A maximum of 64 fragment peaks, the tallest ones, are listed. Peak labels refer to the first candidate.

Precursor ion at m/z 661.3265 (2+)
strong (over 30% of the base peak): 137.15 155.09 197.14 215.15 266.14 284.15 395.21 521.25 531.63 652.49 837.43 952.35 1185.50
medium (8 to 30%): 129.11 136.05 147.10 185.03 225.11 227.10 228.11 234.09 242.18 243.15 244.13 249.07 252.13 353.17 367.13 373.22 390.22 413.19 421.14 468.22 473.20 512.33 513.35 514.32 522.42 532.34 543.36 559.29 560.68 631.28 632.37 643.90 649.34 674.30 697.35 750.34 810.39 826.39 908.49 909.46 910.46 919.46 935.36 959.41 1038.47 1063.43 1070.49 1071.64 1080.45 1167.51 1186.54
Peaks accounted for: 155.09 is y1 | 284.15 is y2 | 413.19 is y3 | 512.33 is y4 | 826.39 is y7 | 1070.49 is y9 | 1185.50 is y10 | 252.13 is b2 | 367.13 is b3 | 697.35 is b6 | 810.39 is b7 | 909.46 is b8 | 1038.47 is b9 | 1167.51 is b10 | 137.15 is y1-H2O | 266.14 is y2-H2O | 395.21 is y3-H2O | 234.09 is b2-H2O | 468.22 is a4 | 652.49 is precursor-H2O^2 | 1071.64 is y9 13C | 1186.54 is y10 13C
Possible peptides: {"K[Label:13C(6)15N(2)]DDESNLVEEK[Label:13C(6)15N(2)]": "high"}
Mods: a heavy SILAC label on K1 and a heavy SILAC label on K11
Monoisotopic mass: 1320.6380 Da
Error: +0.3 ppm
Share of listed intensity explained: 39%
Cleavages seen: 9 of 10
Protein: Kinesin light chain 1 (KLC1, Q07866)
Protein's organism: Homo sapiens

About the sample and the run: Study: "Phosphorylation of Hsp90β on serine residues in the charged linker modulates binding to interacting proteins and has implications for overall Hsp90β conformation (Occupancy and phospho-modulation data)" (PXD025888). Sample: Homo sapiens. Measurements were performed with Orbitrap Fusion as the instrument. MS2 resolution: low (0.5 m/z tolerance).